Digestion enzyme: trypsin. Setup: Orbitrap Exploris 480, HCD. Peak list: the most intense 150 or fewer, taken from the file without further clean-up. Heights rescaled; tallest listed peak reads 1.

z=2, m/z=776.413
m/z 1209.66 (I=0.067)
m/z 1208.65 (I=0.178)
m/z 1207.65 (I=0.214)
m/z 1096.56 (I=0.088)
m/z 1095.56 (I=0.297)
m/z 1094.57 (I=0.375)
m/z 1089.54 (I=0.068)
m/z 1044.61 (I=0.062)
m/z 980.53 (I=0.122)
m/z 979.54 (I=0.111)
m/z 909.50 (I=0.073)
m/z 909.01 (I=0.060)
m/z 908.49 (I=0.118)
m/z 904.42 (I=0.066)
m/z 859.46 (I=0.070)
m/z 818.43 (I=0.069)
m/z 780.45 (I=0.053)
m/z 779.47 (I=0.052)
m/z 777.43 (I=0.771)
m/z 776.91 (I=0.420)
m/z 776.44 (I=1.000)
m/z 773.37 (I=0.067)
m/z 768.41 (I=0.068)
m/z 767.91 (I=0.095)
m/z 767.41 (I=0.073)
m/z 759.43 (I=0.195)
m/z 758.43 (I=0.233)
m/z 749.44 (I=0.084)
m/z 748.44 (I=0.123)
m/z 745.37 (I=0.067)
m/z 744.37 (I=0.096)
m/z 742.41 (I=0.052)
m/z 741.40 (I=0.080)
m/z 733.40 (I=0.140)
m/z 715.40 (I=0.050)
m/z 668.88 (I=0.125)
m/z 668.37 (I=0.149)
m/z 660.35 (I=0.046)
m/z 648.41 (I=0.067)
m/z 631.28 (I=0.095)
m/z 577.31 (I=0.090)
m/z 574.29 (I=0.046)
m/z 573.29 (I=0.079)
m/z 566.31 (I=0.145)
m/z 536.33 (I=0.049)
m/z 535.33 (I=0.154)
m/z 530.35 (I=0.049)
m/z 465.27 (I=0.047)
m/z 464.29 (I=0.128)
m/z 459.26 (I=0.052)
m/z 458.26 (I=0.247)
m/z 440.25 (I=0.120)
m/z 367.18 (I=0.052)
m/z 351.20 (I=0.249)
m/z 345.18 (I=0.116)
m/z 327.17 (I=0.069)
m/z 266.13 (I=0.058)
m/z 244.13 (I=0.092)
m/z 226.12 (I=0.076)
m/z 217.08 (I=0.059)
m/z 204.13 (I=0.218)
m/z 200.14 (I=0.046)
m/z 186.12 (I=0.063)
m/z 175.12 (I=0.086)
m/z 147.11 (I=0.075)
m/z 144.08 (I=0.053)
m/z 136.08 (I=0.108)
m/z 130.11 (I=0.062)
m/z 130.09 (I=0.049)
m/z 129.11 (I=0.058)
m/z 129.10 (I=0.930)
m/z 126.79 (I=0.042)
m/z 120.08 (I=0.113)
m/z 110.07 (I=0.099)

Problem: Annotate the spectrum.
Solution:
147.11  y1 +K
204.13  y2 +G
351.20  y3 +F
464.29  y4 +L
535.33  y5 +A
648.41  y6 +L
779.47  y7 +M
908.49  y8 +E
979.54  y9 +A
1094.57  y10 +D
1207.65  y11 +I
668.37  y12++ +K
217.08  b2 +TD
345.18  b3 +K
458.26  b4 +I
573.29  b5 +D
773.37  b7 +AE
904.42  b8 +M
129.10  y1-H2O
130.09  y1-NH3
186.12  y2-H2O
327.17  b3-H2O
440.25  b4-H2O
767.41  prec-H2O++
767.91  prec-NH3++
244.13  int DK
120.08  immonium F
130.11  y1-H2O isotope
459.26  b4 isotope
536.33  y5 isotope
574.29  b5 isotope
668.88  y12++ isotope
768.41  prec-NH3++ isotope
909.50  y8 isotope
1095.56  y10 isotope
1096.56  y10 2nd isotope
1208.65  y11 isotope
1209.66  y11 2nd isotope

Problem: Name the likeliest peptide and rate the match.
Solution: TDKIDAEMLALFGK - very strong, 99%